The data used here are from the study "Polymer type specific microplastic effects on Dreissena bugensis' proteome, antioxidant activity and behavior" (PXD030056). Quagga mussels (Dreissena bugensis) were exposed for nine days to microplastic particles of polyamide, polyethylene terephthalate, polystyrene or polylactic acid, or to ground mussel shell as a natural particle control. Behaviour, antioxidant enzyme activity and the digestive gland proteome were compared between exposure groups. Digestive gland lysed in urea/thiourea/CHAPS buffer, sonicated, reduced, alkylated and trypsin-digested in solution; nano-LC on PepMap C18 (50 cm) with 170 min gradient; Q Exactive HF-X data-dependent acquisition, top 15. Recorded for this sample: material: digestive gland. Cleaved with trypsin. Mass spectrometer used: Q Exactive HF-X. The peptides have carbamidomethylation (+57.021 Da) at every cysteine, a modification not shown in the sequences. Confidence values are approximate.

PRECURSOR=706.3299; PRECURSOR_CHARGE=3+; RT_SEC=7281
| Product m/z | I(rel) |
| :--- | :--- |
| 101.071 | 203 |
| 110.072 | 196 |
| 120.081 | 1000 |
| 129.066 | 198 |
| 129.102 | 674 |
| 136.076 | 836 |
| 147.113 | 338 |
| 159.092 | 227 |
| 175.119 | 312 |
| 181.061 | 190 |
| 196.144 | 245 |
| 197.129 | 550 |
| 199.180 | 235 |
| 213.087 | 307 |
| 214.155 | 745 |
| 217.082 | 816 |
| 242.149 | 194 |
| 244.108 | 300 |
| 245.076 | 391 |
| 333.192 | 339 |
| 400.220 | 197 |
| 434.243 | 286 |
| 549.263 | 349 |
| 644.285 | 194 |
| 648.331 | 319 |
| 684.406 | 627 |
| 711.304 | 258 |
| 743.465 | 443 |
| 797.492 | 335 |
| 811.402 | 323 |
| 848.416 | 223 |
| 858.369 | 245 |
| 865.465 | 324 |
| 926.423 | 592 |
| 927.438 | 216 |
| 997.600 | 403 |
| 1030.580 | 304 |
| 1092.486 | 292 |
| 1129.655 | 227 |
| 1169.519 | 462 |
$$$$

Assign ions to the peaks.
* 147.113 = y1
* 333.192 = y2
* 434.243 = y3
* 549.263 = y4
* 648.331 = y5
* 811.402 = y6
* 926.423 = y7
* 245.076 = b2
* 644.285 = b6
* 1092.486 = b10
* 129.102 = y1-H2O
* 217.082 = a2
* 400.220 = int(N[+0.9840]GKV)
* 120.081 = imm F
* 136.076 = imm Y
* 159.092 = imm W

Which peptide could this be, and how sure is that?
- DEN[+0.9840]GKVVFSDVDYVDTWK (probable)

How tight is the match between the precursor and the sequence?
The computed m/z is 706.3285; the error is therefore +2.0 ppm.

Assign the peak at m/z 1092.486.
At m/z 1092.486 the ion is b10, which denotes the first 10 residues (DENGKVVFSD), charge 1+.